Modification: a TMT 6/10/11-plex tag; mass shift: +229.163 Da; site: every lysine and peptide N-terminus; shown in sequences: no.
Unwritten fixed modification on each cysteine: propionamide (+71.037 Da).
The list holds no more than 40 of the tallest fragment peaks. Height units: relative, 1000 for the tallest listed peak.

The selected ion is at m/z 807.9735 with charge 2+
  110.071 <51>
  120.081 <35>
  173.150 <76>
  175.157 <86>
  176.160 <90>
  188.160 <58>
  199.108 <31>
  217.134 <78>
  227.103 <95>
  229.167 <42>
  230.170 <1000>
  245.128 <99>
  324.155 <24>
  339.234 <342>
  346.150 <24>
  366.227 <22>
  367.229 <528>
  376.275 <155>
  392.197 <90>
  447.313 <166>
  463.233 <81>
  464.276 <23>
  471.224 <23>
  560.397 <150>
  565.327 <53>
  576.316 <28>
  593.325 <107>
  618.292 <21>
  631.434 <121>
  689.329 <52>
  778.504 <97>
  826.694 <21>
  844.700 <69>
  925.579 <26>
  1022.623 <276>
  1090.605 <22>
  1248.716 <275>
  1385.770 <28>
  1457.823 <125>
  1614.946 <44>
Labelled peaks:
  376.275 y1
  447.313 y2
  560.397 y3
  631.434 y4
  778.504 y5
  925.579 y6
  1022.623 y7
  1248.716 y9
  367.229 b1
  593.325 b3
  339.234 a1
  565.327 a3
  1614.946 prec
  199.108 internal PE-CO
  217.134 internal PF-CO
  227.103 internal PE
  245.128 internal PF
  324.155 internal PEP
  392.197 internal PFF
  463.233 internal PFFA
  471.224 internal PEPF
  576.316 internal PFFAL
  618.292 internal PEPFF
  689.329 internal PEPFFA
  110.071 Imm-H
  120.081 Imm-F
  230.170 tag ion
Peptide candidates:
* HPEPFFALAK (high)
Formula: C73[13C]8H121N15[15N]2O17
Monoisotopic mass: 1613.9335 Da
Precursor error: -0.7 ppm
Explained intensity: 86%
Cleavages seen: 8 of 9
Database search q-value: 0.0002
Source protein: NAD-dependent protein deacetylase sirtuin-2 (Sirt2, Q8VDQ8)
Taxon: Mus musculus
Neutral mass: 1613.932 Da
Residues whose order the peaks leave open: P2-E3

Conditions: The sample was obtained from Mus musculus. Enzymatic digestion was performed using trypsin. MS used: LTQ Orbitrap Velos. Fragment m/z values are singly charged equivalents where a charge could be assigned, and as recorded otherwise.